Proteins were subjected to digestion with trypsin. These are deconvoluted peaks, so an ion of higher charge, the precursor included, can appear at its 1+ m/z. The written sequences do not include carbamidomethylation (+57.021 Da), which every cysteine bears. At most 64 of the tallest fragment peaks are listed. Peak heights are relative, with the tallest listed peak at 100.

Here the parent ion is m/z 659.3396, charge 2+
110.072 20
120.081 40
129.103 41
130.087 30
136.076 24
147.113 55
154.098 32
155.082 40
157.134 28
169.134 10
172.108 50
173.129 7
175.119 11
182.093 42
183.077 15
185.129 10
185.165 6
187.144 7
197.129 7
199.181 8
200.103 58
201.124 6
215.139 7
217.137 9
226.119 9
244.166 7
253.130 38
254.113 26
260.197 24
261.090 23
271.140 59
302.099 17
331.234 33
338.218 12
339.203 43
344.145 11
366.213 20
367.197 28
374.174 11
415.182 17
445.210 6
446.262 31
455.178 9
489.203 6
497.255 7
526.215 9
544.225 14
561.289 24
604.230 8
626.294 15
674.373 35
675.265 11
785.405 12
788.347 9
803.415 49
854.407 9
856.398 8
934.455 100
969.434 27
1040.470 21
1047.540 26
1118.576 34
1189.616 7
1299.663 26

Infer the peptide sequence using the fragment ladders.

Charge 2+ and m/z 659.3396 put the neutral mass of the precursor at 1316.665 Da.

We read the y series from the C-terminus, starting from water plus a proton (19.018):
y1 147.113: +128.095 = K
y2 260.197: +113.084 = L/I
y3 331.234: +71.037 = A
y4 446.262: +115.028 = D
y5 561.289: +115.027 = D
y6 674.373: +113.084 = L/I
y7 803.415: +129.042 = E
y8 934.455: +131.040 = M
y9 1047.540: +113.085 = L/I
y10 1118.576: +71.036 = A
y11 1189.616: +71.040 = A
Delta mass, final y ion to intact peptide (MH+): 128.06 = Q

b ions: N-terminus first, starting mass one proton (1.007):
b2 200.103: +199.096 = a gap (could be A + Q, in either order)
b3 271.140: +71.037 = A

The sequence assigned to this spectrum is QAAIMELDDALK, and its computed mass is 1316.665 Da. Note that the steps do not separate L from I.

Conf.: firm
Peak assignments: {"y1-H2O+": 129.103, "y1-NH3+": 130.087, "y1+": 147.113, "internal AI-CO": 157.134, "a2+": 172.108, "b2-H2O+": 182.093, "b2-NH3+": 183.077, "internal AI": 185.129, "b2+": 200.103, "b3-H2O+": 253.130, "b3-NH3+": 254.113, "y2+": 260.197, "internal ME": 261.090, "b3+": 271.140, "internal DDA": 302.099, "y3+": 331.234, "internal LDD": 344.145, "b4-H2O+": 366.213, "b4-NH3+": 367.197, "internal IME": 374.174, "internal LDDA": 415.182, "internal AIME": 445.210, "y4+": 446.262, "internal MELD": 489.203, "b5-H2O+": 497.255, "y5+": 561.289, "b6-H2O+": 626.294, "y6+": 674.373, "y7-H2O+": 785.405, "y7+": 803.415, "b8-H2O+": 854.407, "y8+": 934.455, "b9-H2O+": 969.434, "b10-H2O+": 1040.470, "y9+": 1047.540, "y10+": 1118.576, "y11+": 1189.616}